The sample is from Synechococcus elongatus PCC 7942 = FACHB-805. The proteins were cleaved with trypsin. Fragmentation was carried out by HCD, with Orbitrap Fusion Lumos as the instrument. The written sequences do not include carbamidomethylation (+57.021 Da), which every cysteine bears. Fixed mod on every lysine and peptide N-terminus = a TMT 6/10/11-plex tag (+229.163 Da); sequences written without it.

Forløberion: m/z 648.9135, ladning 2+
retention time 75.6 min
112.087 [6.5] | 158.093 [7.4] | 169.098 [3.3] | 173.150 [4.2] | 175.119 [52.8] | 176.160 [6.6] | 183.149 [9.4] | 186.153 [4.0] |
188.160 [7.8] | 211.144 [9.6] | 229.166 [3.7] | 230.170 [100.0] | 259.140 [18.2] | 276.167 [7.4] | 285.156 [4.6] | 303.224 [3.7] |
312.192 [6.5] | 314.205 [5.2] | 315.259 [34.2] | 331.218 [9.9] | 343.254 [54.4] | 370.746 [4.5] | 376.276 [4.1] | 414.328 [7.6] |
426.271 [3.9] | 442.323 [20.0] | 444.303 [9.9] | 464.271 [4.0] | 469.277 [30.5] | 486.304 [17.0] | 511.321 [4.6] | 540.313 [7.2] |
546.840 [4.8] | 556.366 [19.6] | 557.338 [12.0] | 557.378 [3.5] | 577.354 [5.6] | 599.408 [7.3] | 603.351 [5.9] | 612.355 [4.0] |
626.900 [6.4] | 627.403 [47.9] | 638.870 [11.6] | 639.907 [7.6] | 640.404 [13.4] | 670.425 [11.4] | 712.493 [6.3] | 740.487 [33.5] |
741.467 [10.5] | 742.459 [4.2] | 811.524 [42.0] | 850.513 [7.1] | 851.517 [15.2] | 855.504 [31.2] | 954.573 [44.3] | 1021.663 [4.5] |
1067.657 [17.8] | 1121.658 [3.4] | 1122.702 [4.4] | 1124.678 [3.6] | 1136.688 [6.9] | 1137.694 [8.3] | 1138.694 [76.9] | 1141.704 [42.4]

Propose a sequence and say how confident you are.
LVNAIAPLTR (0.99)

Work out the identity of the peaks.
m/z 175.119: y1
m/z 276.167: y2
m/z 486.304: y4
m/z 557.338: y5
m/z 670.425: y6
m/z 741.467: y7
m/z 855.504: y8
m/z 954.573: y9
m/z 343.254: b1
m/z 442.323: b2
m/z 556.366: b3
m/z 627.403: b4
m/z 740.487: b5
m/z 811.524: b6
m/z 1021.663: b8
m/z 1122.702: b9
m/z 158.093: y1-NH3
m/z 259.140: y2-NH3
m/z 469.277: y4-NH3
m/z 540.313: y5-NH3
m/z 315.259: a1
m/z 414.328: a2
m/z 599.408: a4
m/z 712.493: a5
m/z 639.907: p-H2O++
m/z 640.404: p-NH3++
m/z 169.098: internal-AP
m/z 183.149: internal-PL-CO
m/z 211.144: internal-PL
m/z 285.156: internal-VNA
m/z 312.192: internal-PLT
m/z 112.087: Imm-R-NH3
m/z 230.170: cleaved tag
m/z 557.378: b3 13C
m/z 742.459: y7 13C

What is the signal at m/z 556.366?
Assignment for m/z 556.366: b3, i.e. the first 3 residues (LVN), charge 1+.

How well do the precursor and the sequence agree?
The calculated m/z equals 648.9137; accordingly, the error equals -0.3 ppm.